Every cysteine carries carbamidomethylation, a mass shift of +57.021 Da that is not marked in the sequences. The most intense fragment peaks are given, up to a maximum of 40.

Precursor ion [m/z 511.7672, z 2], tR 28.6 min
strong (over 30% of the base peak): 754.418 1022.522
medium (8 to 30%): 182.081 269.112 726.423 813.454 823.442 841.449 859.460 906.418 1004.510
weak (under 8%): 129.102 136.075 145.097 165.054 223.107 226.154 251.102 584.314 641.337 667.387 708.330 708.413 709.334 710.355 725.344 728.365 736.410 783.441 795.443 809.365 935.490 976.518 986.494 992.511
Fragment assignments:
182.081 y1
269.112 y2
935.490 y8
584.314 b5
641.337 b6
754.418 b7
841.449 b8
251.102 y2-18
736.410 b7-18
823.442 b8-18
726.423 a7
813.454 a8
1022.522 precursor
667.387 int. PRKDGL
136.075 imm Y
Peptide call: SPRKDGLSY (prob. 99%)
Mods: none
Precursor mass error: +0.6 ppm
Matched intensity: 76%
Cleavages seen: 5 of 8
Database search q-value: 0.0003
Order not shown by the fragments: P2-D5

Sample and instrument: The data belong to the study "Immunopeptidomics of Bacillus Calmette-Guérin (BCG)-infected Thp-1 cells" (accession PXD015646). Conditions of this sample: organism: Homo sapiens infected with Mycobacterium bovis BCG; strain: THP-1; material: macrophage-like cells (PMA-differentiated); treatment: infection with BCG-GFP; extract: HLA class I-bound peptides (W6/32 immunoprecipitation); fraction: pooled odd HPLC fractions. Proteolytic digestion was not part of the sample preparation. The spectra were recorded on Orbitrap Fusion Lumos.